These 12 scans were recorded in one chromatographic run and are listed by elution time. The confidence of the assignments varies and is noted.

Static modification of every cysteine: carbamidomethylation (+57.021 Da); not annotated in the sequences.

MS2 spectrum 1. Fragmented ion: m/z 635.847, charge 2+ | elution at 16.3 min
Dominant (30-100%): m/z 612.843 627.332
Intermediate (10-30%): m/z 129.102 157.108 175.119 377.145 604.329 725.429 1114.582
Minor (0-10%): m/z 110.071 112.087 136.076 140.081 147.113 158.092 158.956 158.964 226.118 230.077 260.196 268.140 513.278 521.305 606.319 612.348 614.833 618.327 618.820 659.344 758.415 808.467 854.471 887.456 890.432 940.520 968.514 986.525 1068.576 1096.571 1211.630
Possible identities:
- RQVEVLT(+27.99)NQR - 90%
Organism: Homo sapiens | Neutral mass: 1269.679 Da
Annotation: 112.087 immonium R-NH3, 157.108 y1-H2O, 158.092 y1-NH3, 175.119 y1, 268.140 b2-NH3, 513.278 b4, 612.348 b5, 627.332 prec-NH3^2, 659.344 y5, 725.429 b6, 758.415 y6, 854.471 b7, 887.456 y7, 940.520 a8, 968.514 b8, 986.525 y8, 1068.576 a9, 1096.571 b9, 1114.582 y9

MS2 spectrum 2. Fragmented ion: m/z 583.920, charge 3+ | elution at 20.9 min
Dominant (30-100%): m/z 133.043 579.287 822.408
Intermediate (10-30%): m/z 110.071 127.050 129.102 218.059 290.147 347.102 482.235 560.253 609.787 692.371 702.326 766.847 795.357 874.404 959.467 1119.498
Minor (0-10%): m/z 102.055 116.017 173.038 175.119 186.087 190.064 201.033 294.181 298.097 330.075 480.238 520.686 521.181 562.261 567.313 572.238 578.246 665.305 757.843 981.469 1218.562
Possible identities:
- CGEGQVCH(+15.99)NLPGSYR - 25%
- none of these - 75%
Neutral mass: 1748.738 Da
Annotation: 102.055 immonium E, 110.071 immonium H, 133.043 a1, 175.119 y1, 186.087 GQ internal, 190.064 a2, 218.059 b2, 290.147 y5^2, 347.102 b3, 480.238 y8^2, 482.235 y4, 520.686 b9-H2O^2, 521.181 b9-NH3^2, 560.253 y9^2, 562.261 y5-NH3, 578.246 prec-NH3^3, 579.287 y5, 609.787 y10^2, 665.305 y11-NH3^2, 692.371 y6, 702.326 y12^2, 757.843 y13-H2O^2, 766.847 y13^2, 795.357 y14^2, 959.467 y8, 1119.498 y9, 1218.562 y10

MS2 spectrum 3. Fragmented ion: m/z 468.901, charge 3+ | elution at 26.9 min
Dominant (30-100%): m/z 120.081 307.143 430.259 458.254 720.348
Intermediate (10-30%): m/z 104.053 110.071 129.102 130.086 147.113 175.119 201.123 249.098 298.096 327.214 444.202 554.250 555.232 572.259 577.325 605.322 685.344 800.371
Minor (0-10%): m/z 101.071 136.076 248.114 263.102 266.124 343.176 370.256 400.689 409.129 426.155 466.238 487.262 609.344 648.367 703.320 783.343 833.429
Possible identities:
- RLGMFN(+0.98)IQHCK - 99%
Organism: Homo sapiens | Neutral mass: 1403.681 Da
Annotation: 101.071 immonium Q, 104.053 immonium M, 110.071 immonium H, 120.081 immonium F, 129.102 y1-H2O, 130.086 y1-NH3, 147.113 y1, 263.102 FN(+0.98) internal, 266.124 QH internal, 298.096 HC internal, 307.143 y2, 327.214 b3, 343.176 y5^2, 400.689 y6^2, 426.155 QHC internal, 430.259 a4, 444.202 y3, 458.254 b4, 554.250 y4-H2O, 555.232 y4-NH3, 572.259 y4, 577.325 a5, 605.322 b5, 685.344 y5, 703.320 b6-NH3, 720.348 b6, 783.343 y6-NH3, 800.371 y6, 833.429 b7

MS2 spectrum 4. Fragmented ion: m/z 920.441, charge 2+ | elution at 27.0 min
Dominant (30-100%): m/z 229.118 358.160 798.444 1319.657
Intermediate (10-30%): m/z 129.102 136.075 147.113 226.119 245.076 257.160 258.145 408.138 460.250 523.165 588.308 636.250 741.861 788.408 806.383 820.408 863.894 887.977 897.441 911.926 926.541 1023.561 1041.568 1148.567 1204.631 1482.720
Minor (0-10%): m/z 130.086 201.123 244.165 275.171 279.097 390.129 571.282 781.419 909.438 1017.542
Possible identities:
- IDEYDYS(+27.99)KPIQGQQK - 90%
Organism: Homo sapiens | Neutral mass: 1838.867 Da
Annotation: 129.102 y1-H2O, 130.086 y1-NH3, 136.075 immonium Y, 147.113 y1, 201.123 a2, 229.118 b2, 245.076 DE internal, 257.160 y2-H2O, 258.145 y2-NH3, 275.171 y2, 279.097 YD internal, 358.160 b3, 390.129 DEY-H2O internal, 408.138 DEY internal, 460.250 y4, 523.165 DEYD internal, 571.282 y5-NH3, 588.308 y5, 636.250 b5, 741.861 y12^2, 781.419 y7-NH3, 798.444 y7, 806.383 y13^2, 863.894 y14^2, 911.926 prec-NH3^2, 926.541 y8, 1023.561 y9-H2O, 1041.568 y9, 1204.631 y10, 1319.657 y11, 1482.720 y12

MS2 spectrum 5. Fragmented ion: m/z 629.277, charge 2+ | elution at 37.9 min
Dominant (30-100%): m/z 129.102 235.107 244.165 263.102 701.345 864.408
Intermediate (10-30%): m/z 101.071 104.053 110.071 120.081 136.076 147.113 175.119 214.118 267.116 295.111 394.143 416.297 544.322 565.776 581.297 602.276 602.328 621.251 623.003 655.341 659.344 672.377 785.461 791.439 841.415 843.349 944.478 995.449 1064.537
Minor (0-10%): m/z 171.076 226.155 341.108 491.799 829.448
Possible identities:
- DFMYVS(+27.99)QDPK - 85%
- none of these - 15%
Organism: Homo sapiens | Neutral mass: 1256.539 Da
Annotation: 101.071 immonium Q, 104.053 immonium M, 120.081 immonium F, 129.102 y1-H2O, 136.076 immonium Y, 147.113 y1, 226.155 y2-H2O, 235.107 a2, 244.165 y2, 263.102 b2, 267.116 MY-CO internal, 295.111 MY internal, 394.143 b3, 602.276 y5, 701.345 y6, 864.408 y7, 995.449 y8

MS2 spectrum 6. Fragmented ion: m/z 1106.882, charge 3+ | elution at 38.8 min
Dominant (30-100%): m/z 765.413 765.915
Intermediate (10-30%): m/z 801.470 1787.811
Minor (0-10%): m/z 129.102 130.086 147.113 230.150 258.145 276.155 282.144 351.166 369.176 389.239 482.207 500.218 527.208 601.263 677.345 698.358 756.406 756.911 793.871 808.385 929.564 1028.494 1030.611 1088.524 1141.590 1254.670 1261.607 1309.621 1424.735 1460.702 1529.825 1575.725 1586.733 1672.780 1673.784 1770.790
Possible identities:
- GSSILRMLEDWIKPENFQKGCQM(+15.99)YLEK picked at isotope +2 - 55%
- none of these - 45%
Neutral mass: 3317.624 Da (M+2 peak)
Annotation: 129.102 y1-H2O, 130.086 y1-NH3, 147.113 y1, 258.145 y2-H2O, 276.155 y2, 389.239 y3, 756.406 b13-H2O^2, 756.911 b13-H2O^2 13C, 765.413 b13^2, 765.915 b13^2 13C, 1529.825 b13, 1770.790 y14-NH3, 1787.811 y14

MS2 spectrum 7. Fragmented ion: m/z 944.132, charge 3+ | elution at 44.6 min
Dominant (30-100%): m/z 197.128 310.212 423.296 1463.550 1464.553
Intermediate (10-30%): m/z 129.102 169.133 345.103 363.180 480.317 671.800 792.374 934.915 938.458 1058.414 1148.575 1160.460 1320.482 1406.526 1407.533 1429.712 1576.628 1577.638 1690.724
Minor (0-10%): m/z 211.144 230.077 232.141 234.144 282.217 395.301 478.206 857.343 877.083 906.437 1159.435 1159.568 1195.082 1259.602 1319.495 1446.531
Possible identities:
- ALQEAHQQALDDLQVEEDKVNSLSK and a sodium ion in place of a proton (+21.982 Da), position not fixed by the fragments - 40%
- none of these - 60%
Neutral mass: 2829.374 Da
Annotation: 129.102 y1-H2O, 234.144 y2, 671.800 b12^2, 792.374 b14^2, 906.437 b8, 938.458 prec-NH3^3, 1148.575 y10, 1159.568 y20^2, 1195.082 y21^2, 1259.602 y22^2

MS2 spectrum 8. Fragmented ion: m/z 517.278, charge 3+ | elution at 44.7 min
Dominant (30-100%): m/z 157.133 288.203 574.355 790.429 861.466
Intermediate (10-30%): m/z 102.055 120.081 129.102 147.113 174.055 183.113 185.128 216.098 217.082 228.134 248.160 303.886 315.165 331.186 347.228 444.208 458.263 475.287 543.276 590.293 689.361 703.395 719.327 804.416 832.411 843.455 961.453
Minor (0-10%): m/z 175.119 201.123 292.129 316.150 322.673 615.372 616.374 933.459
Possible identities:
- LAW(+3.99)TNVASEVQVTK - 85%
- none of these - 15%
Organism: Homo sapiens | Neutral mass: 1548.812 Da
Annotation: 102.055 immonium E, 129.102 y1-H2O, 147.113 y1, 157.133 a2, 183.113 VT-H2O internal, 185.128 b2, 201.123 VT internal, 216.098 TN internal, 217.082 SE internal, 228.134 VQ internal, 248.160 y2, 292.129 W(+3.99)T internal, 315.165 TNV internal, 316.150 SEV internal, 347.228 y3, 444.208 SEVQ internal, 458.263 y4-NH3, 475.287 y4, 574.355 y5, 590.293 b5, 689.361 b6, 703.395 y6, 790.429 y7, 843.455 y8-H2O, 861.466 y8

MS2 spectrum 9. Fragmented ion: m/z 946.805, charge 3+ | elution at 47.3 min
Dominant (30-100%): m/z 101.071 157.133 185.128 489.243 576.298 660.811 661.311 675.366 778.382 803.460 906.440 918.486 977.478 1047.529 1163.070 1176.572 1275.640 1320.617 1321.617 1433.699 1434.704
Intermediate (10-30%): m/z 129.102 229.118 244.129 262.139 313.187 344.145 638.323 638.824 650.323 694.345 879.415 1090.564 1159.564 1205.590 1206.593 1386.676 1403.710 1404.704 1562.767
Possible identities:
- ALQEAHQQTLDDLQAEEDKVNTLTK - 30%
- EEEVKTATATLM(+15.99)LQNRATATSPDSGAK picked at isotope +2 - 15%
- none of these - 55%
Different peptides fit this precursor.
Neutral mass: 2837.393 Da
Annotation (first sequence): 101.071 immonium Q, 129.102 y1-H2O, 157.133 a2, 185.128 b2, 313.187 b3, 650.323 b6, 778.382 b7, 906.440 b8

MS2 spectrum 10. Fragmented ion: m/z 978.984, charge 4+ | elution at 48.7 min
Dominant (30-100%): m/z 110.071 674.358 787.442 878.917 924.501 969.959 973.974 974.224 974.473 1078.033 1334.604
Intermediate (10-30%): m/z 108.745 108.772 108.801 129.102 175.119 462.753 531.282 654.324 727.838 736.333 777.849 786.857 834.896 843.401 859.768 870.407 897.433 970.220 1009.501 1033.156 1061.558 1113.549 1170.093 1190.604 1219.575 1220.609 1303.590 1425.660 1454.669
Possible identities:
- EVCRDFAVLEDHTLAHSLQEQEIEHHLASNVQR picked at isotope +2 - 90%
Organism: Homo sapiens | Neutral mass: 3911.907 Da (M+2 peak)
Annotation: 110.071 immonium H, 175.119 y1, 462.753 y8^2, 531.282 y9^2, 674.358 y6, 736.333 b12^2, 777.849 b13-H2O^2, 786.857 b13^2, 787.442 y7, 843.401 b14^2, 859.768 y22^3, 870.407 b15-NH3^2, 878.917 b15^2, 924.501 y8, 973.974 prec-H2O^4, 974.224 prec-NH3^4, 974.473 prec-NH3^4 13C, 1009.501 y17^2, 1061.558 y9, 1078.033 y18^2, 1113.549 y19^2, 1170.093 y20^2, 1190.604 y10, 1219.575 b10, 1220.609 y21^2, 1334.604 b11, 1425.660 b24^2

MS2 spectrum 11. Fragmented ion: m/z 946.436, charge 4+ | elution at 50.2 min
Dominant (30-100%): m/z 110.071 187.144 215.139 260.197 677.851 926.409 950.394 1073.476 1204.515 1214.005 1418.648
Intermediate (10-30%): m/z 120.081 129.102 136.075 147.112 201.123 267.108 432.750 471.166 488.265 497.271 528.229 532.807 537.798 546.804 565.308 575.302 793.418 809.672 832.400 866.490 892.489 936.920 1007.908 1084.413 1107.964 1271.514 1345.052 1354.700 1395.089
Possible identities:
- HELGKVEVTVFDPDSLDPDRCESCYGAEAEDIK picked at isotope +2 - 90%
Organism: Homo sapiens | Neutral mass: 3781.715 Da (M+2 peak)
Annotation: 110.071 immonium H, 120.081 immonium F, 129.102 y1-H2O, 136.075 immonium Y, 147.112 y1, 201.123 VT internal, 260.197 y2, 267.108 b2, 488.265 b9-H2O^2, 497.271 b9^2, 528.229 PDSLD internal, 537.798 b10-H2O^2, 546.804 b10^2, 565.308 b5, 575.302 y5, 677.851 b12^2, 793.418 b7, 809.672 y21^3, 832.400 y8, 892.489 b8, 950.394 y16^2, 1007.908 y17^2, 1107.964 y19^2, 1214.005 y21^2, 1271.514 y22^2, 1345.052 y23^2, 1354.700 b12

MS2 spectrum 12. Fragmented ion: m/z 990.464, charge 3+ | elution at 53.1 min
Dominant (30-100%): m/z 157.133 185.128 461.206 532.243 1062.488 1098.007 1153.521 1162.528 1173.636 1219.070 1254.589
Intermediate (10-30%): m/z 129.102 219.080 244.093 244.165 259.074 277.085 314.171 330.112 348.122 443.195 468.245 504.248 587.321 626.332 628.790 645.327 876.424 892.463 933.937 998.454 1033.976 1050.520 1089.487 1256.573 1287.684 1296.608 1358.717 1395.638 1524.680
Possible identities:
- ALEM(+15.99)AIEAGAEDVKETEDEEERNVFK picked at isotope +1 - 99%
Organism: Homo sapiens | Neutral mass: 2968.370 Da (M+1 peak)
Annotation: 129.102 y1-H2O, 157.133 a2, 185.128 b2, 219.080 M(+15.99)A internal, 259.074 EM(+15.99)-H2O internal, 277.085 EM(+15.99) internal, 314.171 b3, 330.112 EM(+15.99)A-H2O internal, 348.122 EM(+15.99)A internal, 443.195 b4-H2O, 461.206 b4, 468.245 b5-CH4SO, 504.248 a5, 532.243 b5, 645.327 b6, 876.424 y14^2, 933.937 y15^2, 998.454 y16^2, 1033.976 y17^2, 1050.520 y8, 1062.488 y18^2, 1089.487 y19-NH3^2, 1098.007 y19^2, 1153.521 y20-H2O^2, 1162.528 y20^2, 1219.070 y21^2, 1254.589 y22^2, 1395.638 y11, 1524.680 y12

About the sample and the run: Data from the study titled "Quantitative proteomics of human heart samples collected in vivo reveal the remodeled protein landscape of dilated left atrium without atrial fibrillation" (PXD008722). Sample origin: Homo sapiens. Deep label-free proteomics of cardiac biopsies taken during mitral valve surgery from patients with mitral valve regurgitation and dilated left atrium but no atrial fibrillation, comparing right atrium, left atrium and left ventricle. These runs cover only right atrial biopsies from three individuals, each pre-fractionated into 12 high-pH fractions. Experimental condition: material: right atrium biopsy; clinical group: mitral valve regurgitation; fraction: 1. Enzyme: trypsin. The mass spectrometer used was Q Exactive, with HCD as the fragmentation method.